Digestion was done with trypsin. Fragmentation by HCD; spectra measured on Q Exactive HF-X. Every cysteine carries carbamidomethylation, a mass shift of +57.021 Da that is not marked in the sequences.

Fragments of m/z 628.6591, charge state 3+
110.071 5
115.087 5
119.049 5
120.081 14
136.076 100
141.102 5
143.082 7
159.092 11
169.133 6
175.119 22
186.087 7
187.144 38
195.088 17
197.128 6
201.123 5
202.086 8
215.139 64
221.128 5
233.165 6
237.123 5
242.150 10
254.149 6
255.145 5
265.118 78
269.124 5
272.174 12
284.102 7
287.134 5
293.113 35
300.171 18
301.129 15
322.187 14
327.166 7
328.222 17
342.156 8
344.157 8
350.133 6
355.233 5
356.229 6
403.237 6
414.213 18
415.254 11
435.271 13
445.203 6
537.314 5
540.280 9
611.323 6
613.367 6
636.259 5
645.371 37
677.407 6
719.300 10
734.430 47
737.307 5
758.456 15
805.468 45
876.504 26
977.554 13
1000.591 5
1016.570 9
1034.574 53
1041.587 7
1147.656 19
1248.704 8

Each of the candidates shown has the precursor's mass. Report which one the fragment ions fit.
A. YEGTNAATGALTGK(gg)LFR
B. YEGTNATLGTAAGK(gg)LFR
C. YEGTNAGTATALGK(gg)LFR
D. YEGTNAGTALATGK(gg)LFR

YEGTNATLGTAAGK(gg)LFR (B).

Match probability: 99%
Interpreted peaks: int(AA-CO) 115.087, Imm-F 120.081, Imm-Y 136.076, int(AA) 143.082, y1 175.119, int(NA) 186.087, int(TL-CO) 187.144, int(TL-H2O) 197.128, int(TL) 215.139, a2 265.118, int(TNA-H2O) 269.124, int(TNA) 287.134, b2 293.113, y2 322.187, int(GTNA) 344.157, b3 350.133, int(K(gg)L) 356.229, y6++ 403.237, y3 435.271, b6 636.259, y4 677.407, b7-H2O 719.300, y5 734.430, b7 737.307, y6 805.468, y7 876.504, y8 977.554, y9-H2O 1016.570, y9 1034.574, y10 1147.656, y11 1248.704